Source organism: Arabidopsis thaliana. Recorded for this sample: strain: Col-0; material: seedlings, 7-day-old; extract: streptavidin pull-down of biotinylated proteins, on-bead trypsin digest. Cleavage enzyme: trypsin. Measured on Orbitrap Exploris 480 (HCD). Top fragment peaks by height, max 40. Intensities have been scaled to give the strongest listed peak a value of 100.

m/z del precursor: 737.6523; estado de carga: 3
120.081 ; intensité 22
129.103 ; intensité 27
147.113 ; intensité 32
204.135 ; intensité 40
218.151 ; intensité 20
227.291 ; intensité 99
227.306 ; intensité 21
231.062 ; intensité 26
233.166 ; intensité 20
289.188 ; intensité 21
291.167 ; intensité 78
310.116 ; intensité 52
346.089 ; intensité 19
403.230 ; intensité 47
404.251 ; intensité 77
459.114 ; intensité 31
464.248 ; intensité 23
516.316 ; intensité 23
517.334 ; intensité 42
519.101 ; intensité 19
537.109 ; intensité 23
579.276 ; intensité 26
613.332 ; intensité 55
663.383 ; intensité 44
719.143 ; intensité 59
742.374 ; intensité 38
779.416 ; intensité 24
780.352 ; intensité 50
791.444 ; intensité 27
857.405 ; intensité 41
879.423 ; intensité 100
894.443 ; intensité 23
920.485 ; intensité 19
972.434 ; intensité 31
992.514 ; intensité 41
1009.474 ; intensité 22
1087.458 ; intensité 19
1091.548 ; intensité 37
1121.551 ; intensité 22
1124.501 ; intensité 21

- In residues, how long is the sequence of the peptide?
  It has 19 residues.

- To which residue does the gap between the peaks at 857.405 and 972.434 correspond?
  With a residue mass of 115.027, aspartate (D) matches the gap of 115.029.

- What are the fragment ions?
  147.11 y1, 204.14 y2, 291.17 y3, 404.25 y4, 517.33 y5, 779.42 y7, 894.44 y8, 1009.47 y9, 1124.50 y10, 613.33 b5, 742.37 b6, 857.41 b7, 972.43 b8, 1087.46 b9, 129.10 y1-H2O, 346.09 internal DDD

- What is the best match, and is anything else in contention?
  1. LRDLDEDDDDDDC(mmts)LILSGK | very high, 99%

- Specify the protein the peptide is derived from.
  Protein CHROMATIN REMODELING 24 (CHR24, Q8W103), residues 308 to 326 (other genes whose proteins hold it: 3).

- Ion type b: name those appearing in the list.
  b5, b6, b7, b8 and b9.